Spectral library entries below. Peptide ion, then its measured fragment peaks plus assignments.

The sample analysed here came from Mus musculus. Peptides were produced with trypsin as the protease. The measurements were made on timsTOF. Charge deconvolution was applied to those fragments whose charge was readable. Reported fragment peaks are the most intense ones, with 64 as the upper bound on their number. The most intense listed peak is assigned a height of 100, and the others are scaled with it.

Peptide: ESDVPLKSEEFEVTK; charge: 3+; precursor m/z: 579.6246
120.08 ; intensité 30 "F immonium" | 126.06 ; intensité 9 |
127.09 ; intensité 5 | 129.10 ; intensité 83 "y1-H2O" |
130.09 ; intensité 10 "y1-NH3" | 136.08 ; intensité 16 |
143.12 ; intensité 35 | 147.11 ; intensité 22 "y1" |
159.08 ; intensité 4 | 169.10 ; intensité 4 |
171.08 ; intensité 12 | 171.11 ; intensité 5 |
173.09 ; intensité 4 | 173.13 ; intensité 6 "internal VT-CO" |
175.12 ; intensité 8 | 181.06 ; intensité 8 |
183.15 ; intensité 53 "internal PL-CO" | 185.16 ; intensité 13 |
187.11 ; intensité 25 | 189.09 ; intensité 10 "a2" |
193.10 ; intensité 5 | 197.13 ; intensité 5 "internal VP" |
199.07 ; intensité 13 "b2-H2O" | 200.14 ; intensité 6 |
201.12 ; intensité 26 "internal VT" | 211.14 ; intensité 22 "internal PL" |
213.16 ; intensité 5 | 216.10 ; intensité 5 |
217.08 ; intensité 6 "b2" | 219.15 ; intensité 5 |
226.15 ; intensité 6 | 229.12 ; intensité 8 "internal EV" |
230.15 ; intensité 6 "y2-H2O" | 242.19 ; intensité 7 "internal LK" |
248.16 ; intensité 26 "y2" | 256.20 ; intensité 17 |
268.09 ; intensité 5 | 277.12 ; intensité 6 "internal EF" |
296.09 ; intensité 8 | 314.10 ; intensité 24 "b3-H2O" |
332.11 ; intensité 6 "b3" | 339.24 ; intensité 11 "internal PLK" |
347.23 ; intensité 10 "y3" | 385.17 ; intensité 29 |
413.17 ; intensité 4 "b4-H2O" | 476.27 ; intensité 5 "y4" |
623.34 ; intensité 12 "y5" | 662.37 ; intensité 5 |
684.35 ; intensité 6 "internal PLKSEE" | 752.38 ; intensité 10 "y6" |
881.43 ; intensité 14 "y7" | 911.45 ; intensité 6 |
928.48 ; intensité 19 | 946.52 ; intensité 9 |
950.45 ; intensité 6 "y8-H2O" | 960.47 ; intensité 6 |
968.46 ; intensité 56 "y8" | 1059.54 ; intensité 4 |
1096.55 ; intensité 73 "y9" | 1209.64 ; intensité 22 "y10" |
1288.68 ; intensité 8 "y11-H2O" | 1306.69 ; intensité 100 "y11" |
1452.78 ; intensité 10 | 1565.85 ; intensité 6
P(correct): 99%